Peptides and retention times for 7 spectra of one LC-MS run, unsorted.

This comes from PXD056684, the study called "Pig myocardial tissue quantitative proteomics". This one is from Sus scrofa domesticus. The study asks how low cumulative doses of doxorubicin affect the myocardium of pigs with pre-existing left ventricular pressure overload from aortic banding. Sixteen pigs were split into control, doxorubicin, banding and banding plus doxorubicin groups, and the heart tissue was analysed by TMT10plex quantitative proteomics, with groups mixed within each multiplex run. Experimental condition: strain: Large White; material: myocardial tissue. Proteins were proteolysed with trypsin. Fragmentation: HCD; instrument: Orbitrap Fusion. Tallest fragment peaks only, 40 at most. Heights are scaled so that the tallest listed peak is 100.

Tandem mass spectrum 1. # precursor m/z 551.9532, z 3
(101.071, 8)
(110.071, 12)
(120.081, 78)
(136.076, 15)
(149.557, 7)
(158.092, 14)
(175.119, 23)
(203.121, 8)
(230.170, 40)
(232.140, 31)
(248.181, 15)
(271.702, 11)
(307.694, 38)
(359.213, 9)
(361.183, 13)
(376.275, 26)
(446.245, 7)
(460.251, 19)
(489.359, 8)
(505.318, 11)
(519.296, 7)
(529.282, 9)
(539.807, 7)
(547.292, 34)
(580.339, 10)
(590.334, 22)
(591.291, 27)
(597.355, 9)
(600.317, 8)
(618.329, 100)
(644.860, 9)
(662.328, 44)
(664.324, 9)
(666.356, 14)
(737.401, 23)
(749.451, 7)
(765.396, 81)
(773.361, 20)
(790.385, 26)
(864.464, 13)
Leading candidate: (tmt)-ESTAFVQAMVEGR
Match probability: 0.99
Ion assignments:
y1 175.119
y2 232.140
y3 361.183
y4 460.251
y5 591.291
y6 662.328
y7 790.385
b1 359.213
b2 446.245
b3 547.292
b4 618.329
b5 765.396
b6 864.464
y1-17 158.092
y7-17 773.361
b3-18 529.282
b4-18 600.317
a3 519.296
a4 590.334
a5 737.401
immonium Q 101.071
immonium F 120.081
whole tag 230.170
Elution time: 127.6 minutes

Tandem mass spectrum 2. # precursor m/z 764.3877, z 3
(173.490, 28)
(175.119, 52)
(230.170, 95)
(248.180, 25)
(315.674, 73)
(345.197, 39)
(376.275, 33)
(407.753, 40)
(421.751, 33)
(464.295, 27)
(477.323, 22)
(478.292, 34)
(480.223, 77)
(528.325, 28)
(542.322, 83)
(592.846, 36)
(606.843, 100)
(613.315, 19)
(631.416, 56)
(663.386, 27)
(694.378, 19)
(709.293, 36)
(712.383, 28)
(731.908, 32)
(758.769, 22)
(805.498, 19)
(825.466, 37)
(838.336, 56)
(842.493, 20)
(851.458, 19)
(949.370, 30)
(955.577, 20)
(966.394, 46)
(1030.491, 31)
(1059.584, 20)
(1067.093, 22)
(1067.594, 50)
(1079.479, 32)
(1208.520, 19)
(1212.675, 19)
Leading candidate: (tmt)-ERDVILQELQENDSSMR
Match probability: 0.99
Ion assignments:
y1 175.119
y4 480.223
y6 709.293
y7 838.336
y8 966.394
y9 1079.479
y10 1208.520
b3^2 315.674
b5 842.493
b5^2 421.751
b6 955.577
b6^2 478.292
b7^2 542.322
b8 1212.675
b8^2 606.843
b9^2 663.386
y8-17 949.370
b3-17 613.315
b4-17 712.383
b5-17 825.466
whole tag 230.170
Elution time: 102.2 minutes

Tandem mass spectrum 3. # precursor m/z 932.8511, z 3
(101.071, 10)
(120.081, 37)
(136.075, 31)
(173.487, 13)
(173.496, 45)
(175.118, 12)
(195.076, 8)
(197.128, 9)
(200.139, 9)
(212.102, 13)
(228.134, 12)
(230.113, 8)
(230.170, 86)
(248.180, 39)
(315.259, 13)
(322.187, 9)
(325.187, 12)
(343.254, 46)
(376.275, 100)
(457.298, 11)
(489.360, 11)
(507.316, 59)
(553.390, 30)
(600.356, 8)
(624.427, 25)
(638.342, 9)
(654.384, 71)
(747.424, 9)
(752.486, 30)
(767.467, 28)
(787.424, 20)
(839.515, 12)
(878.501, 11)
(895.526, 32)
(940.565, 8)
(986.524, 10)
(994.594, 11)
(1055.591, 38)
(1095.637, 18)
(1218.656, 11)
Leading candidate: (tmt)-LPLAQSTDYGANLQTVQLFMK(tmt)
Match probability: 0.99
Ion assignments:
y1 376.275
y2 507.316
y3 654.384
y4 767.467
y5 895.526
y6 994.594
y7 1095.637
b1 343.254
b3 553.390
b4 624.427
b5 752.486
b6 839.515
b7 940.565
b8 1055.591
b9 1218.656
y5-17 878.501
a1 315.259
int(NL-28) 200.139
int(QT-18) 212.102
int(NL) 228.134
int(QT) 230.113
immonium Q 101.071
immonium F 120.081
immonium Y 136.075
whole tag 230.170
Elution time: 263.3 minutes

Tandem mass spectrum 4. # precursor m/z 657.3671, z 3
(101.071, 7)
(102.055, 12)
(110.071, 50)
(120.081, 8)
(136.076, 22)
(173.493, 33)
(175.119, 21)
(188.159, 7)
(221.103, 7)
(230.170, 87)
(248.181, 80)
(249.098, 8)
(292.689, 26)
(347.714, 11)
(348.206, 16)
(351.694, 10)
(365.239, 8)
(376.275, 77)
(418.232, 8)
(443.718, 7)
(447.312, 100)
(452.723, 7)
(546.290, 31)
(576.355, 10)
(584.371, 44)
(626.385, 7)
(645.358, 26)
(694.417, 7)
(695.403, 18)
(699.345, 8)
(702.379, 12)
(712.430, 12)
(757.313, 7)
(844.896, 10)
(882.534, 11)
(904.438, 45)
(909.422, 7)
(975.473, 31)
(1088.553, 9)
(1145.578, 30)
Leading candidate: (tmt)-GMQVGSDALGIQHAK(tmt)
Match probability: 0.99
Ion assignments:
y1 376.275
y2 447.312
y3 584.371
y3^2 292.689
y4 712.430
y6 882.534
b2 418.232
b3 546.290
b4 645.358
b5 702.379
b7 904.438
b8 975.473
b9 1088.553
b10 1145.578
y4-18 694.417
y4-17 695.403
y4-17^2 348.206
immonium Q 101.071
immonium H 110.071
whole tag 230.170
Elution time: 72.1 minutes

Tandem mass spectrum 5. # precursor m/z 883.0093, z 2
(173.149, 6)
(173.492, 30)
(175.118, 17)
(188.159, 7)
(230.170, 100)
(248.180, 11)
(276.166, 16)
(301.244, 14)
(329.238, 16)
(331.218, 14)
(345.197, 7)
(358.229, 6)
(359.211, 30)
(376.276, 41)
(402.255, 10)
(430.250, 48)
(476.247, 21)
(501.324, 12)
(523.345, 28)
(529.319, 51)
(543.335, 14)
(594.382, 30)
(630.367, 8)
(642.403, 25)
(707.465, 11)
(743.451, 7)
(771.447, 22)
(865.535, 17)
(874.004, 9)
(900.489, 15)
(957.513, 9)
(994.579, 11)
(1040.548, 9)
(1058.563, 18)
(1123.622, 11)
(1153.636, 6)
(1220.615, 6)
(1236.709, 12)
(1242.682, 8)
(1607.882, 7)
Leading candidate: (tmt)-EAVLEEGTIAFK(tmt)
Match probability: 0.99
Ion assignments:
y1 376.276
y2 523.345
y3 594.382
y4 707.465
y6 865.535
y7 994.579
y8 1123.622
y9 1236.709
b1 359.211
b2 430.250
b3 529.319
b4 642.403
b5 771.447
b6 900.489
b7 957.513
b8 1058.563
b10 1242.682
b8-18 1040.548
b9-18 1153.636
a1 331.218
a2 402.255
a3 501.324
parent-18^2 874.004
whole tag 230.170
Likely interfering peptide: (tmt)-VVDSLQTSLDAETR/2 at m/z 881.97, with y1 175.118, y2 276.166, y4 476.247, b3 543.335, b4 630.367, b5 743.451, y11 1220.615
Elution time: 147.5 minutes

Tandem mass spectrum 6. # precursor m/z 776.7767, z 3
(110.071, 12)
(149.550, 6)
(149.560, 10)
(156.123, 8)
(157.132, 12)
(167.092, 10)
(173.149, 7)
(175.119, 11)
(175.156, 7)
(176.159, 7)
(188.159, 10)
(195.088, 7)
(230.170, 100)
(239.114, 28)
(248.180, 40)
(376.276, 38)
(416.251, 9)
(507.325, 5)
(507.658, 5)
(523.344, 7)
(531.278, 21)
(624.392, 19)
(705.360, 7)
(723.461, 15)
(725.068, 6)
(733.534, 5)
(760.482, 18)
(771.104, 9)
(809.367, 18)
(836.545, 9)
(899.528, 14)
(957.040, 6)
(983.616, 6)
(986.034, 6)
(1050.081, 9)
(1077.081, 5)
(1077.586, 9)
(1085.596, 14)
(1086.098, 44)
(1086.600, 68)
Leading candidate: (tmt)-WDYDK(tmt)NEWK(tmt)K(tmt)
Match probability: 0.99
Ion assignments:
y1 376.276
y2 733.534
y6^2 760.482
y8^2 899.528
y9^2 957.040
b1 416.251
b2 531.278
b4 809.367
b7^2 705.360
parent-17^3 771.104
whole tag 230.170
Elution time: 84.6 minutes

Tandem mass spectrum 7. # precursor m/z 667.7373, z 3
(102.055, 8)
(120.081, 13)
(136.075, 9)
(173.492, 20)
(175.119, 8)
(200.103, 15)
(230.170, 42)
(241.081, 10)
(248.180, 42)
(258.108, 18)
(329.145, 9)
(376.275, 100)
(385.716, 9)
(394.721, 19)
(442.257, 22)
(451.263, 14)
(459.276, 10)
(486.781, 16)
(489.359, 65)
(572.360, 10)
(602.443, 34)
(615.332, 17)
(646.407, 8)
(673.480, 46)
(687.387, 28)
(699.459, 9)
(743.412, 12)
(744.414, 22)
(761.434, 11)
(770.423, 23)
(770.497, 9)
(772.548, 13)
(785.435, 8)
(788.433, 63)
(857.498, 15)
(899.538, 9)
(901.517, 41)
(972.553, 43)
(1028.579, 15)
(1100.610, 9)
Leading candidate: (tmt)-TQLDTLAQEVALLK(tmt)
Match probability: 0.99
Ion assignments:
y1 376.275
y2 489.359
y3 602.443
y4 673.480
y5 772.548
b2 459.276
b3 572.360
b4 687.387
b5 788.433
b6 901.517
b7 972.553
b8 1100.610
b5-18 770.423
int(AQ) 200.103
int(QE) 258.108
int(AQE) 329.145
immonium E 102.055
whole tag 230.170
Elution time: 243.0 minutes